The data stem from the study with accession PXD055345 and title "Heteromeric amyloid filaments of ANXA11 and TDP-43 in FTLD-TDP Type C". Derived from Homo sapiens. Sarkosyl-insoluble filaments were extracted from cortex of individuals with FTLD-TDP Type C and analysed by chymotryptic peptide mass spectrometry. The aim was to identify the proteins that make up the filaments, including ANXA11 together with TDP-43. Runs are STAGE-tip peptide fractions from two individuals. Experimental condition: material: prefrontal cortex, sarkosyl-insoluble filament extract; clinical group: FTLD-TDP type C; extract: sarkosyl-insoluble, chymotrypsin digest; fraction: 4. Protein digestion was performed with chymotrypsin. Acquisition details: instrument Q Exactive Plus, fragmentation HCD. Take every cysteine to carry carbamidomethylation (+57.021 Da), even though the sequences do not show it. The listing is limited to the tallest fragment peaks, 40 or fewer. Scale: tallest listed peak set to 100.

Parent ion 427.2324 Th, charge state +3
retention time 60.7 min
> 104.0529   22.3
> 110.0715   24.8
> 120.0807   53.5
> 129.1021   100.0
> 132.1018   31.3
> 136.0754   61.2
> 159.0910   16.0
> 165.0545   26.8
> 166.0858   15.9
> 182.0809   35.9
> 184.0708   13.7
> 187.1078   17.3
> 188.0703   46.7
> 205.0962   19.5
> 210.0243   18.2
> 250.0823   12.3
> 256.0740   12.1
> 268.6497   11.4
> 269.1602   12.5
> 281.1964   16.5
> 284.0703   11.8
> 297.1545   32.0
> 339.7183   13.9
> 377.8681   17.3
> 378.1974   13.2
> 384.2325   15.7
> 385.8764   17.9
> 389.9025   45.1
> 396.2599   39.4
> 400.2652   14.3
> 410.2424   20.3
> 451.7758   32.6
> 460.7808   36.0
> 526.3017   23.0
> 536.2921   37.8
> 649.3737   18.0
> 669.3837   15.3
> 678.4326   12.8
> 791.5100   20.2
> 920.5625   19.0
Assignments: M immonium = 104.0529, Y immonium = 136.0754, y(1) = 182.0809, y(5)++ = 339.7183, y(6)++ = 396.2599, y(7)-H2O++ = 451.7758, y(7)++ = 460.7808, y(8)++ = 526.3017, y(5) = 678.4326, y(6) = 791.5100, y(7) = 920.5625
Ranked matches:
1. NNMELVRKIY, probability 0.99
Mods: none; Formula: C56H94N16O16S; Calculated monoisotopic mass: 1278.6754 Da; Explained intensity: 31%; Bond coverage: 5 of 9; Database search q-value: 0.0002; Source protein: Electrogenic aspartate/glutamate antiporter SLC25A12, mitochondrial (SLC25A12, O75746); Residues: 227-236; Precursor neutral mass: 1278.675 Da; Order not fixed by the main ion series: V6-I9